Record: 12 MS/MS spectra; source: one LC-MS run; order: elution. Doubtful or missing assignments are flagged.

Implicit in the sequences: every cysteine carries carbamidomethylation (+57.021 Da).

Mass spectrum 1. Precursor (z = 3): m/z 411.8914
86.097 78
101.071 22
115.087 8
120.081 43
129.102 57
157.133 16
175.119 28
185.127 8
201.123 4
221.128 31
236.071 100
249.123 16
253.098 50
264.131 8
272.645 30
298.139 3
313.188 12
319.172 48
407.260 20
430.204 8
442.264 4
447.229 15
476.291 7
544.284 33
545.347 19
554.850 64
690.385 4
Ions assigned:
175.119	y1
319.172	y3
447.229	y4
544.284	y5
272.645	y5^2
249.123	b2
476.291	b4
690.385	b6
430.204	y4-NH3
264.131	y5-NH3^2
221.128	a2
442.264	KVVD internal
101.071	Q immonium
120.081	F immonium
First choice: TFKVVDPQSGR, probability 0.99
Precursor mass error: +0.8 ppm | Backbone bonds with an ion: 6 of 10 | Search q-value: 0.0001 | From protein: ATP phosphoribosyltransferase regulatory subunit (hisZ, Q88DD7) | Taxon: Pseudomonas putida

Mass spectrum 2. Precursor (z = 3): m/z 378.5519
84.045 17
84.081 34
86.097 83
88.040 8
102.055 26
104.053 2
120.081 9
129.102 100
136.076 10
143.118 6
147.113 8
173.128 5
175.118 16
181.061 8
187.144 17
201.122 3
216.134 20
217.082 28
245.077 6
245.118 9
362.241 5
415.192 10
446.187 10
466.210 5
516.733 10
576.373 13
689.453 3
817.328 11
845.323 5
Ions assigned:
147.113	y1
362.241	y3
576.373	y5
689.453	y6
245.077	b2
129.102	y1-H2O
88.040	a1
217.082	a2
84.045	E-H2O immonium
84.081	K-NH3 immonium
86.097	L/I immonium
102.055	E immonium
First choice: DEVTLTLSKK, probability 0.99
Precursor mass error: -0.1 ppm | Backbone bonds with an ion: 5 of 9 | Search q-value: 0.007 | From protein: DNA-directed RNA polymerase subunit alpha (rpoA, Q88QL1) | Taxon: Pseudomonas putida

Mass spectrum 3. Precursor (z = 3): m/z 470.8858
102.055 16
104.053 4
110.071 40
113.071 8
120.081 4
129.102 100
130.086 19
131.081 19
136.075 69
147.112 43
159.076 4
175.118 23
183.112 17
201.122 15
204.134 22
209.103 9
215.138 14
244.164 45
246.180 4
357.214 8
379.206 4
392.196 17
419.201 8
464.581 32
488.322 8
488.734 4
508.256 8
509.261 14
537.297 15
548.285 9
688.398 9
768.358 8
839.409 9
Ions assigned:
147.112	y1
204.134	y2
392.196	y4
548.285	y6
768.358	y8
839.409	y9
488.734	y10^2
159.076	b2
129.102	y1-H2O
130.086	y1-NH3
131.081	a2
209.103	HA internal
102.055	E immonium
104.053	M immonium
110.071	H immonium
120.081	F immonium
136.075	Y immonium
First choice: GTEFHAGYGVGMGK, probability 0.99
Precursor mass error: -3.0 ppm | Backbone bonds with an ion: 8 of 13 | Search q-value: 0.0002 | From protein: Large ribosomal subunit protein bL27 (rpmA, Q88Q09) | Taxon: Pseudomonas putida

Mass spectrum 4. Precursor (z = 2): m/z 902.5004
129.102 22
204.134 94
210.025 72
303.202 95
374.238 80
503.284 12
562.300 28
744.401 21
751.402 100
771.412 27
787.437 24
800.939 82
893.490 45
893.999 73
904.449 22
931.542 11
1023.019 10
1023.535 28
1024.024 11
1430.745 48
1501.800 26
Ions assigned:
204.134	y2
303.202	y3
374.238	y4
503.284	y5
562.300	b4
931.542	b7
1430.745	b11
1501.800	b12
751.402	b12^2
800.939	b13^2
129.102	y1-H2O
893.490	parent-H2O^2
893.999	parent-NH3^2
First choice: YRIEQKIEQLEAVGK, probability 0.90
Precursor mass error: -1.6 ppm | Backbone bonds with an ion: 6 of 14 | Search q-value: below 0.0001 | From protein: Glycosyl transferase (PP_1786, Q88LZ0) | Taxon: Pseudomonas putida

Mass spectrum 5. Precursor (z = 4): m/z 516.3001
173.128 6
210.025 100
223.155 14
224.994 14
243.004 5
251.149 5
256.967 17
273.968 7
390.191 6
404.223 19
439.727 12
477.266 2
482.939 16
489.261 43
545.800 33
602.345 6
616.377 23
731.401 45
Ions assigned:
404.223	y3
616.377	y5
731.401	y6
251.149	b2
390.191	b6^2
439.727	b7^2
489.261	b8^2
545.800	b9^2
602.345	b10^2
482.939	b12^3
223.155	a2
First choice: HIQERDVVLLKDVLQTR, probability 0.98
Precursor mass error: +0.9 ppm | Backbone bonds with an ion: 9 of 16 | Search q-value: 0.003 | From protein: Pyridoxine 5'-phosphate synthase (pdxJ, Q88MY2) | Taxon: Pseudomonas putida

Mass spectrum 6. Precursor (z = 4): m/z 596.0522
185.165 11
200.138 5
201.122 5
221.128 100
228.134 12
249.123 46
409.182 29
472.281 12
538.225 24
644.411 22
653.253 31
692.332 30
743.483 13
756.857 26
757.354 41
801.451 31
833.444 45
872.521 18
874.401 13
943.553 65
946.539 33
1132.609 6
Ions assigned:
833.444	y7
1132.609	y9
409.182	b4
538.225	b5
653.253	b6
First choice: HGVDEDQQLNLWLTTDNVRK, probability 0.90
Precursor mass error: +1.1 ppm | Backbone bonds with an ion: 5 of 19 | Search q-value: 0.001

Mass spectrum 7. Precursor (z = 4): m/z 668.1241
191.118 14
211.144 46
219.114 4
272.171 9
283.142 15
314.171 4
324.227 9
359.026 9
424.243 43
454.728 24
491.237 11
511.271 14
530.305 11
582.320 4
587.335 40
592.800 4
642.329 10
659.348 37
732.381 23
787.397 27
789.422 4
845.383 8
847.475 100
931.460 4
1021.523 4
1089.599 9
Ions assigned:
847.475	y8
424.243	y8^2
1089.599	y10
211.144	b2
582.320	b6
1021.523	b10
511.271	b10^2
314.171	AIE internal
491.237	PANHA internal
First choice: IPAGKDLPNDIYVAIEIPANHAPIK, probability 0.60

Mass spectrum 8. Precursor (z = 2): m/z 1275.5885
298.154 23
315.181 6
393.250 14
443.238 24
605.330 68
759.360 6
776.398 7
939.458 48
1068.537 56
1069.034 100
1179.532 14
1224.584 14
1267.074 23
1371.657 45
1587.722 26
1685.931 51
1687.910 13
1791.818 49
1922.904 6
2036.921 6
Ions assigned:
393.250	y3
605.330	y5
776.398	y7
939.458	y8
1224.584	y11
1371.657	y12
1587.722	y14
1791.818	y16
2036.921	y18
315.181	b2
443.238	b3
759.360	b6
1179.532	b10
298.154	b2-NH3
1267.074	parent-NH3^2
First choice: WKQANMGFTDFGLDYGNPDFVK, probability 0.99
Precursor mass error: -2.4 ppm | Backbone bonds with an ion: 11 of 21 | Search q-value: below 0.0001 | From protein: Acetolactate synthase (PP_1157, Q877U6) | Taxon: Pseudomonas putida

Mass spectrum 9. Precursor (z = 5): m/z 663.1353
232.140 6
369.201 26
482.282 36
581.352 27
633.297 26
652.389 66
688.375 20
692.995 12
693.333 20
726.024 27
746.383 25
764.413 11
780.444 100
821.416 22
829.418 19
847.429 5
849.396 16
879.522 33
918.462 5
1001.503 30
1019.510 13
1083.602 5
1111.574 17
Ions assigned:
232.140	y2
369.201	y3
482.282	y4
581.352	y5
652.389	y6
780.444	y7
879.522	y8
692.995	y18^3
726.024	y19^3
633.297	b6-H2O
746.383	b7-H2O
847.429	b8-H2O
918.462	b9-H2O
1019.510	b10-H2O
821.416	b16-H2O^2
693.333	y18^3+i
First choice: EIAEHALTATVVASEHEDLCQQVQAVLHGR, probability 0.90
Precursor mass error: +1.1 ppm | Backbone bonds with an ion: 9 of 29 | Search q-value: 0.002 | From protein: Glycerol-3-phosphate dehydrogenase [NAD(P)+] (gpsA, Q88FC9) | Taxon: Pseudomonas putida

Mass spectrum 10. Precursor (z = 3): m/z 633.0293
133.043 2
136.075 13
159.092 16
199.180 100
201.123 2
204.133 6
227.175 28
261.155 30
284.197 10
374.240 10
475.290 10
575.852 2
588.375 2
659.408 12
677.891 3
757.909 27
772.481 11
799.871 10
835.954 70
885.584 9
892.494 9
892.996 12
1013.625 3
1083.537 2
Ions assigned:
204.133	y2
261.155	y3
374.240	y4
475.290	y5
588.375	y6
659.408	y7
772.481	y8
885.584	y9
1013.625	y10
575.852	y11^2
677.891	y13^2
757.909	y14^2
835.954	y16^2
892.494	y17^2
227.175	b2
284.197	b3
199.180	a2
133.043	C(cam) immonium
892.996	y17^2+i
First choice: LLGVCFGHQLLALTLGGK, probability 0.99
Precursor mass error: +0.3 ppm | Backbone bonds with an ion: 15 of 17 | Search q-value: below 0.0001 | From protein: Glutamine amidotransferase, class I (PP_1842, Q88LT5) | Taxon: Pseudomonas putida

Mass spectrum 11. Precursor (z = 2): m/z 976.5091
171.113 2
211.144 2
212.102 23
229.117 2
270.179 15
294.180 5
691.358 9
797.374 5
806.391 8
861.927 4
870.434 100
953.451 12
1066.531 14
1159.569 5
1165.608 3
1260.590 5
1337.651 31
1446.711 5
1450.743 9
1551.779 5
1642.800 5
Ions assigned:
691.358	y7
806.391	y8
953.451	y9
1066.531	y10
1165.608	y11
1337.651	y13
1450.743	y14
1551.779	y15
171.113	b2
270.179	b3
229.117	DL internal
First choice: GLVMTLGDVLFDTGSADLK, probability 0.99
Precursor mass error: +3.3 ppm | Backbone bonds with an ion: 10 of 18 | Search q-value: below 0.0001 | From protein: OmpA family protein (PP_4198, Q88FA0) | Taxon: Pseudomonas putida

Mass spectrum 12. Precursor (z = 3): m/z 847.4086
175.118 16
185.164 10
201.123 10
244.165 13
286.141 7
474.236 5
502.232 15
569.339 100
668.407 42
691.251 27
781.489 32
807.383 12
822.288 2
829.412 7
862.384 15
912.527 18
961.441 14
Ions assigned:
175.118	y1
569.339	y5
668.407	y6
781.489	y7
912.527	y8
807.383	b8
201.123	IS internal
691.251	PDSFED internal
First choice: STSGDFLVPDSFEDMMIVPISPR, probability 0.90
Precursor mass error: +2.6 ppm | Backbone bonds with an ion: 6 of 22 | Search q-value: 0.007 | From protein: DUF4238 domain-containing protein (PP_5484, A0A140FW38) | Taxon: Pseudomonas putida

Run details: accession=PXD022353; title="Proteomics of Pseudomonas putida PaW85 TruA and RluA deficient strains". Sample source (organism): Pseudomonas putida KT2440. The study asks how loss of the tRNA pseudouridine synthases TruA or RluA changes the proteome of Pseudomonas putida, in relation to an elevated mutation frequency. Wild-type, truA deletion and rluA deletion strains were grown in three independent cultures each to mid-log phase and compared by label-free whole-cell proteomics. Sample conditions: strain: PaW85 (KT2440 isogenic); material: whole cells; genotype: wild type; medium: M9 glucose + casamino acids; time: mid-log phase. The protease used was trypsin. These spectra were measured on LTQ Orbitrap XL.